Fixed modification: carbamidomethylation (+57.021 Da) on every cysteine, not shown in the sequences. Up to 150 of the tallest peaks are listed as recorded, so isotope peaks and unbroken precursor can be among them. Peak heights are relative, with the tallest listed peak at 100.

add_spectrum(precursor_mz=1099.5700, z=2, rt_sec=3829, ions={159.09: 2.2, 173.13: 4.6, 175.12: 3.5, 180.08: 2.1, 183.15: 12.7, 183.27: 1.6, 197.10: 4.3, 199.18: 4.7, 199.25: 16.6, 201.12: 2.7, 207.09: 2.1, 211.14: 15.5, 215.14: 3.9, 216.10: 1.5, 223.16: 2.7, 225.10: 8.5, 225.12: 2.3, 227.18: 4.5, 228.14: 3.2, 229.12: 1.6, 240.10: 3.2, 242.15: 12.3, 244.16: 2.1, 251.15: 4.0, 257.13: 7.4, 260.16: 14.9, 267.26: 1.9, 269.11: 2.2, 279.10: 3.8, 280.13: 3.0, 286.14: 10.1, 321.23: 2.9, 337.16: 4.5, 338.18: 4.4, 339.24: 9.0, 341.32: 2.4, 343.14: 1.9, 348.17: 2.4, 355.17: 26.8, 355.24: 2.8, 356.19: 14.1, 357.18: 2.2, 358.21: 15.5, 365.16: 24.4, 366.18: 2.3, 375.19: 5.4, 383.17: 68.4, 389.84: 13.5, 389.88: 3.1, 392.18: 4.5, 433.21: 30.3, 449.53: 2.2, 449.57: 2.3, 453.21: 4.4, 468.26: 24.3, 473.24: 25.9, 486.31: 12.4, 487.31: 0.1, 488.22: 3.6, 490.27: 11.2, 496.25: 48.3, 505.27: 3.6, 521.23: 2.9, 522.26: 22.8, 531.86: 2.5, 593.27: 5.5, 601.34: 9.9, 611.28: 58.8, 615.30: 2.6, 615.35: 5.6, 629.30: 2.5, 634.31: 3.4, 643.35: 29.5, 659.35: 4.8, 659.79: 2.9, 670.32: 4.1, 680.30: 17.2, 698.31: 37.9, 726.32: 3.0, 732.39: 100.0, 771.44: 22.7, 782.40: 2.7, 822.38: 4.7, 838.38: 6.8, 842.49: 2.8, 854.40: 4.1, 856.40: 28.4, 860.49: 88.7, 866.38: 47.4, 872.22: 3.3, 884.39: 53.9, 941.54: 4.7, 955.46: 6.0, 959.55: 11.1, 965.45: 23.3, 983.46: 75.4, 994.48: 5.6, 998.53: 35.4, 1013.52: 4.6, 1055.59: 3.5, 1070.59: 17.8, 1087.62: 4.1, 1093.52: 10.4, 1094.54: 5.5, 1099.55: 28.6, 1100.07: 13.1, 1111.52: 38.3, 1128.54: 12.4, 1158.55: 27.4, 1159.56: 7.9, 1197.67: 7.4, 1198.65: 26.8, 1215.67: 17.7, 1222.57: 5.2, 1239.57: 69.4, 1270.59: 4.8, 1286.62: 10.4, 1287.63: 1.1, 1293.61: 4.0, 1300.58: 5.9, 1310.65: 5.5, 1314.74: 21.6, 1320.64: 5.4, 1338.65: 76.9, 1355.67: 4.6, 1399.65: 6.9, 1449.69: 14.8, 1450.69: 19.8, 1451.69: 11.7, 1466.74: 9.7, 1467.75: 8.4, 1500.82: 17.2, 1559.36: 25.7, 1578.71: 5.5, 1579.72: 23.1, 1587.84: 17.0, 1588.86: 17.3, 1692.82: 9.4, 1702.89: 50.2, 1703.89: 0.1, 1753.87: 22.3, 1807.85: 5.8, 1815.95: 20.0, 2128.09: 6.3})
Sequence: SASHIDSWVQQVKPIFDK[+42.0106]A
Match confidence: favoured
Neutral mass: 2197.125 Da
Assigned peaks: 260.16 (y2), 375.19 (y3), 522.26 (y4), 732.39 (y6), 860.49 (y7), 959.55 (y8), 1087.62 (y9), 1215.67 (y10), 1314.74 (y11), 1500.82 (y12), 1587.84 (y13), 1702.89 (y14), 1815.95 (y15), 383.17 (b4), 496.25 (b5), 611.28 (b6), 698.31 (b7), 884.39 (b8), 983.46 (b9), 1111.52 (b10), 1239.57 (b11), 1338.65 (b12), 1466.74 (b13), 782.40 (b14++), 242.15 (y2-H2O), 357.18 (y3-H2O), 842.49 (y7-H2O), 941.54 (y8-H2O), 1070.59 (y9-NH3), 1197.67 (y10-H2O), 1198.65 (y10-NH3), 365.16 (b4-H2O), 593.27 (b6-H2O), 680.30 (b7-H2O), 866.38 (b8-H2O), 965.45 (b9-H2O), 1093.52 (b10-H2O), 1320.64 (b12-H2O), 355.17 (a4), 468.26 (a5), 670.32 (a7), 856.40 (a8), 955.46 (a9), 1310.65 (a12), 183.15 (int. PI-CO), 197.10 (int. SH-CO), 201.12 (int. ID-CO), 207.09 (int. SH-H2O), 211.14 (int. PI), 223.16 (int. HI-CO), 225.10 (int. SH), 228.14 (int. VQ), 229.12 (int. ID), 251.15 (int. HI), 257.13 (int. QQ), 286.14 (int. DK[+42.0106]), 338.18 (int. SHI), 339.24 (int. KPI), 356.19 (int. VQQ), 358.21 (int. PIF), 366.18 (int. HID), 433.21 (int. FDK[+42.0106]), 453.21 (int. SHID), 473.24 (int. PIFD), 486.31 (int. KPIF), 488.22 (int. DSWV), 643.35 (int. PIFDK[+42.0106]), 159.09 (W immonium), 487.31 (int. KPIF M+1), 1467.75 (b13 M+1), 1588.86 (y13 M+1), 1703.89 (y14 M+1)

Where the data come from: Conditions of this sample: organism: Treponema phagedenis; material: cell pellet. The proteins were cleaved with trypsin. Recorded on Q Exactive.